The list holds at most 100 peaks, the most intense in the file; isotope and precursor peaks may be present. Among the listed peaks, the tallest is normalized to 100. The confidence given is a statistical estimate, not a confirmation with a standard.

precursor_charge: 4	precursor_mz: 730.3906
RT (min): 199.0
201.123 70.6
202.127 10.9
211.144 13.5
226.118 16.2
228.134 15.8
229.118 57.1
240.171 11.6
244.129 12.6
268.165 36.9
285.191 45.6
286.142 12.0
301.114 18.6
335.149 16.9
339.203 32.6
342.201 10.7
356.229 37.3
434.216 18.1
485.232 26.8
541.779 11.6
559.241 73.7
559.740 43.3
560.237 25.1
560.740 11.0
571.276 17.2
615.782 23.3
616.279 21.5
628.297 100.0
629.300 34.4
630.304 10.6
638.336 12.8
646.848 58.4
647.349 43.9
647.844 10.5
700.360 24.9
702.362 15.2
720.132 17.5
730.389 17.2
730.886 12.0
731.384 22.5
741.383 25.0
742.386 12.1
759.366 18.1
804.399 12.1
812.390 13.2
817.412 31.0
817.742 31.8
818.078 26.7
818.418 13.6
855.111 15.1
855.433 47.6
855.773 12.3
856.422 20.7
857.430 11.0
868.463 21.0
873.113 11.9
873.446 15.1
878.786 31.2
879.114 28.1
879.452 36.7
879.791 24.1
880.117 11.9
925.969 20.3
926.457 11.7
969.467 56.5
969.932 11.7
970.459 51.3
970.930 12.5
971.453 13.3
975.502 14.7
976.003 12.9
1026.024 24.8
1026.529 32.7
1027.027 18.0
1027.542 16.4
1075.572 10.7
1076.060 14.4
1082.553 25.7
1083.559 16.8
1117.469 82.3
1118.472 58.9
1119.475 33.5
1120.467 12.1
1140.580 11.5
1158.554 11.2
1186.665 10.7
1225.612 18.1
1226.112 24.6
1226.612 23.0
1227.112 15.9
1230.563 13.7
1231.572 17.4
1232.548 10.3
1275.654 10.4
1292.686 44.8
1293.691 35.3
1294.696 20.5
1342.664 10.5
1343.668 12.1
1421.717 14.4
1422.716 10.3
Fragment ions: 201.123 = int. VT, 202.127 = int. VT M+1, 211.144 = int. PL, 228.134 = int. LN, 229.118 = int. EV, 244.129 = int. DK, 268.165 = b2-NH3, 285.191 = b2, 286.142 = y4 2+, 301.114 = int. GNE, 335.149 = y2, 339.203 = b3-NH3, 356.229 = b3, 434.216 = y3, 485.232 = y8 2+, 541.779 = y9 2+, 571.276 = y4, 628.297 = y5, 629.300 = y5 M+1, 630.304 = y5 M+2, 638.336 = y11-NH3 2+, 646.848 = y11 2+, 647.349 = y11 2+ M+1, 702.362 = y12-H2O 2+, 730.389 = precursor 4+, 741.383 = y6, 742.386 = y6 M+1, 817.412 = y21 3+, 817.742 = y21 3+ M+1, 818.078 = y21 3+ M+2, 818.418 = y21 3+ M+3, 855.111 = y22 3+, 855.433 = y7, 868.463 = y14 2+, 878.786 = y23 3+, 879.114 = y23 3+ M+1, 879.452 = y23 3+ M+2, 879.791 = y23 3+ M+3, 925.969 = y15 2+, 969.467 = y8, 975.502 = y16 2+, 976.003 = y16 2+ M+1, 1026.024 = y17 2+, 1026.529 = y17 2+ M+1, 1027.027 = y17 2+ M+2, 1082.553 = y9, 1083.559 = y9 M+1, 1225.612 = y21 2+, 1226.112 = y21 2+ M+1, 1226.612 = y21 2+ M+2, 1227.112 = y21 2+ M+3, 1275.654 = y11-NH3, 1292.686 = y11, 1293.691 = y11 M+1, 1294.696 = y11 M+2, 1421.717 = y12, 1422.716 = y12 M+1
Best candidate: [Carbamyl]-IKAIGNEVTVDKWEPLLNNLGHVC[Carbamidomethyl]R, probability 99%
Mods: carbamylation on the N-terminus and carbamidomethylation on C24 | Molecular formula: C128H208N38O38S | Calculated monoisotopic mass: 2917.5232 Da | Share of listed intensity explained: 64% | Backbone bonds with an ion: 17 of 24 | Species: Homo sapiens | Precursor neutral mass: 2917.533 Da

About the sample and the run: The specimen is from Homo sapiens. Sample details: strain: LoVo. Enzyme used for proteolysis: trypsin. Note that fragmentation was by HCD.